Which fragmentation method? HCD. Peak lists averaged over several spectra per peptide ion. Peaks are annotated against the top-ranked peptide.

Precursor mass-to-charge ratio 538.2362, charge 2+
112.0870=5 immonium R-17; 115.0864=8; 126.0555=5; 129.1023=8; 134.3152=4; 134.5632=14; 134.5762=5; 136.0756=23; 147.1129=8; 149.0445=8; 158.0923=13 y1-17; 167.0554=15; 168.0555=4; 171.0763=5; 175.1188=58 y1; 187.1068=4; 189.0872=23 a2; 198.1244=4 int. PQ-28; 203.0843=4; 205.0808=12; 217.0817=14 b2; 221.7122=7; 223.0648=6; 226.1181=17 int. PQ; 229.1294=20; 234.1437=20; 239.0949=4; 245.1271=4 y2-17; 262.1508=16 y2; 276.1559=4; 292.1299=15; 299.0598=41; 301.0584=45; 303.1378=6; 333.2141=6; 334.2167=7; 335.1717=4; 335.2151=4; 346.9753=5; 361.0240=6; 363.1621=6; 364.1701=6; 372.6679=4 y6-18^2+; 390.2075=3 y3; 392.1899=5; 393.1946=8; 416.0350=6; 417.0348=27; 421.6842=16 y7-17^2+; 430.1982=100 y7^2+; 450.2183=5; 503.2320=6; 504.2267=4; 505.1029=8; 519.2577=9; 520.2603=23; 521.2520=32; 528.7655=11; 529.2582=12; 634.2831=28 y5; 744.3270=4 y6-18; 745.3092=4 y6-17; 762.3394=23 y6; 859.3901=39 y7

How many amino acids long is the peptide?
Its length is 9 residues.

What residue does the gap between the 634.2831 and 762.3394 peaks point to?
That is a gap of 128.0563, so it matches glutamine (Q) (residue mass 128.0586).

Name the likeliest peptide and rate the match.
- SEPQDEQSR (99%)